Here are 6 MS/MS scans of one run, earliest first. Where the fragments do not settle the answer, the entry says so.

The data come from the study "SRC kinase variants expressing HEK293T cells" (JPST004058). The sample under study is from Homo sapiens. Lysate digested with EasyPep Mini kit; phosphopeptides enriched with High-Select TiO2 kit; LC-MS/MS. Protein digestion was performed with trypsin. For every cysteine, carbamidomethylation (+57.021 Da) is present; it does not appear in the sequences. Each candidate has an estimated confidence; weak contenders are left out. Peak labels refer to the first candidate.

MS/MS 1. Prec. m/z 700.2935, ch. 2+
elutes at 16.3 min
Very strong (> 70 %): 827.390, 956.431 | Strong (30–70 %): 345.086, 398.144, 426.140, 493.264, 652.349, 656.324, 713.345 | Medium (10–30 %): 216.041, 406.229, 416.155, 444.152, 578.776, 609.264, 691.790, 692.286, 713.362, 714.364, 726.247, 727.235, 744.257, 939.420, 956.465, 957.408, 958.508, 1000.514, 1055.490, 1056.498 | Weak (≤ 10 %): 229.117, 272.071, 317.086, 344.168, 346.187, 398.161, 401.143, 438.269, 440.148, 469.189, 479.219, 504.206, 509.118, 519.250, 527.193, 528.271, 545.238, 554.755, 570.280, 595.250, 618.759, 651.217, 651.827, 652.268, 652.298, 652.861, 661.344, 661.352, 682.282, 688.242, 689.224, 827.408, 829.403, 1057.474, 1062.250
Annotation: 406.229 = y4; 493.264 = y5; 656.324 = y6; 713.345 = y7; 827.390 = y8; 956.431 = y9; 1055.490 = y10; 578.776 = y11++; 345.086 = b2; 444.152 = b3; 744.257 = b6; 519.250 = y10-H2O++; 426.140 = b3-H2O; 726.247 = b6-H2O; 727.235 = b6-NH3; 216.041 = a1; 317.086 = a2; 416.155 = a3; 229.117 = VE internal
Ranking: {"Y(ph)TVENGYSTSAK": "99%"}
Mods: phosphorylation on Y1
Chemical formula: C57H87N14O25P
Precursor error: +1.4 ppm
Taxon: Homo sapiens
Neutral mass: 1398.572 Da

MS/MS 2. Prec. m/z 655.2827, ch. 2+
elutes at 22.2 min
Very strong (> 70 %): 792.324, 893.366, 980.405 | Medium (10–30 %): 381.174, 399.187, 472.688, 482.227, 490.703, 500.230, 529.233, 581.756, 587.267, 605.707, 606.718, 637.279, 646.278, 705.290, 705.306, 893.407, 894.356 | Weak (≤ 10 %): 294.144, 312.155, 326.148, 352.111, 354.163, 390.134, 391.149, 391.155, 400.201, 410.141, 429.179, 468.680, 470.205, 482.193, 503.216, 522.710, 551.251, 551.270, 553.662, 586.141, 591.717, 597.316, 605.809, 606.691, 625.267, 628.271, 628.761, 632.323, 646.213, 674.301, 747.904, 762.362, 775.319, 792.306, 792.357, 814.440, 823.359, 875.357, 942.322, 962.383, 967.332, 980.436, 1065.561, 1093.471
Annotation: 705.290 = y5; 792.324 = y6; 893.366 = y7; 980.405 = y8; 490.703 = y8++; 1093.471 = y9; 875.357 = y7-H2O; 962.383 = y8-H2O; 482.193 = y8-NH3++; 581.756 = y10-H2O++; 312.155 = b3-H2O; 399.187 = b4-H2O; 500.230 = b5-H2O; 587.267 = b6-H2O; 674.301 = b7-H2O; 646.278 = parent-H2O++; 391.149 = TSSD internal
Ranking: {"ESLSTSSDLY(ph)K": "99%"}
Mods: phosphorylation on Y10
Chemical formula: C52H85N12O25P
Precursor error: +1.7 ppm
Taxon: Homo sapiens
Neutral mass: 1308.551 Da

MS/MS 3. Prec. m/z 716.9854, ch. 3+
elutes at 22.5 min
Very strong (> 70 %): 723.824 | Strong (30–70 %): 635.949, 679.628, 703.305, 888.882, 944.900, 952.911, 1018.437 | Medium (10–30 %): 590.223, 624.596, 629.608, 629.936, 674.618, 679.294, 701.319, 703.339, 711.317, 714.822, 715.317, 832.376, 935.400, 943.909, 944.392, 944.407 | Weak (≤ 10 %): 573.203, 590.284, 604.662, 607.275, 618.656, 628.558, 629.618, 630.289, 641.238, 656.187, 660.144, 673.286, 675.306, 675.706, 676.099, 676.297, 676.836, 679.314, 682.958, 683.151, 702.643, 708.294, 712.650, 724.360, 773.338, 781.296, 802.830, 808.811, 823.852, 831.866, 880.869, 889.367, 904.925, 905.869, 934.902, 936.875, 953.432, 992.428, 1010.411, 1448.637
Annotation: 675.306 = y10++; 723.824 = y11++; 831.866 = y13++; 888.882 = y14++; 952.911 = y15++; 1018.437 = y16++; 679.294 = y16+++; 703.305 = b6; 714.822 = y11-H2O++; 715.317 = y11-NH3++; 943.909 = y15-H2O++; 944.392 = y15-NH3++; 936.875 = b15-NH3++; 711.317 = parent-NH3+++; 679.628 = y16+++ M+1; 944.407 = y15-H2O++ M+1
Ranking: {"IMQNTDPHSQEY(ph)VEHLK": "90%"}
Mods: phosphorylation on Y12
Chemical formula: C89H138N25O33PS
Precursor error: -0.2 ppm
Neutral mass: 2147.934 Da

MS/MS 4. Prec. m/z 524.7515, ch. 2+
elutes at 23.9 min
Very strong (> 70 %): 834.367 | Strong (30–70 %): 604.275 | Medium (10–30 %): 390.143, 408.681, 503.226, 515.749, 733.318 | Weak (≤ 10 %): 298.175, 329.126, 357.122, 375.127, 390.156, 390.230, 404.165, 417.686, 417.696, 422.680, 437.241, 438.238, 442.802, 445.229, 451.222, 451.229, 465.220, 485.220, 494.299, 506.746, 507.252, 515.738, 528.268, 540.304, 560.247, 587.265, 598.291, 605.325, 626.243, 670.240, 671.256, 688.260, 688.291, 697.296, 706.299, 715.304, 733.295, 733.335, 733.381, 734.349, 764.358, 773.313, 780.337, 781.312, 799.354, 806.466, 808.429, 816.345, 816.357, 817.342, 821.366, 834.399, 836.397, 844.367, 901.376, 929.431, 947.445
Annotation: 390.143 = y2; 503.226 = y3; 604.275 = y4; 733.318 = y5; 834.367 = y6; 417.686 = y6++; 947.445 = y7; 445.229 = b4; 485.220 = y3-H2O; 715.304 = y5-H2O; 816.357 = y6-H2O; 817.342 = y6-NH3; 408.681 = y6-H2O++; 929.431 = y7-H2O; 465.220 = y7-H2O++; 298.175 = b3-H2O; 528.268 = b5-H2O; 515.749 = parent-H2O++; 329.126 = IY(ph)-CO internal; 357.122 = IY(ph) internal
Ranking: {"TLTETIY(ph)K": "99%"}
Mods: phosphorylation on Y7
Chemical formula: C44H74N9O18P
Precursor error: -0.5 ppm
Taxon: Homo sapiens
Neutral mass: 1047.488 Da

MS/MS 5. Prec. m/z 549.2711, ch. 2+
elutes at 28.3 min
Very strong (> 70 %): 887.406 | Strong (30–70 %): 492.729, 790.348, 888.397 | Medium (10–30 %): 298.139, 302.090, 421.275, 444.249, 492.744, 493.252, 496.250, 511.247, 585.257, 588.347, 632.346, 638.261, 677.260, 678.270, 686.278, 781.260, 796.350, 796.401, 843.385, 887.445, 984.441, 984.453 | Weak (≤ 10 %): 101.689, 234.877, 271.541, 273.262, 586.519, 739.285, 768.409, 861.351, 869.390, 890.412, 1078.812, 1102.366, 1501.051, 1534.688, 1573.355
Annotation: 677.260 = y5; 790.348 = y6; 887.406 = y7; 984.453 = y8; 492.729 = y8++; 421.275 = b4; 869.390 = y7-H2O
Ranking: {"LPPITY(ph)TGR": "90%"}
Mods: phosphorylation on Y6
Chemical formula: C47H77N12O16P
Precursor error: -3.8 ppm
Taxon: Homo sapiens
Neutral mass: 1096.528 Da

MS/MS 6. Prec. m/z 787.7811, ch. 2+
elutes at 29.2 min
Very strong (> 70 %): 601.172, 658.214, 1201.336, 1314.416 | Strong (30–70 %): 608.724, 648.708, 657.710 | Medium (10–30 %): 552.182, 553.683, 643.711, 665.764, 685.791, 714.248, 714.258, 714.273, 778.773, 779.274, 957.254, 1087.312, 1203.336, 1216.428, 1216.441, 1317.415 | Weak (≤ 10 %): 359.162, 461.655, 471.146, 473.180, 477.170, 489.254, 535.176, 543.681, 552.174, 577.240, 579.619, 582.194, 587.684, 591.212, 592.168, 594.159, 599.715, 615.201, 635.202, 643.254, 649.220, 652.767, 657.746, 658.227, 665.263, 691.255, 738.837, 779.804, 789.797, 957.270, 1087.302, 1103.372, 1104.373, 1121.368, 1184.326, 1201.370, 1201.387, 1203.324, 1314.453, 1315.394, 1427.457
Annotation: 489.254 = y4; 957.270 = b8; 1201.336 = b10; 601.172 = b10++; 1314.416 = b11; 657.710 = b11++; 714.258 = b12++; 1103.372 = b10-H3PO4; 552.182 = b10-H3PO4++; 592.168 = b10-H2O++; 1216.441 = b11-H3PO4; 608.724 = b11-H3PO4++; 648.708 = b11-H2O++; 665.263 = b12-H3PO4++; 778.773 = parent-H2O++; 779.274 = parent-NH3++; 473.180 = GYHD internal; 658.214 = b11++ M+1; 1104.373 = b10-H3PO4 M+1
Ranking: {"S(ph)GYHDDSDEDLLE": "55%", "SGYHDDS(ph)DEDLLE": "35%"}
Taxon: Homo sapiens
Neutral mass: 1573.548 Da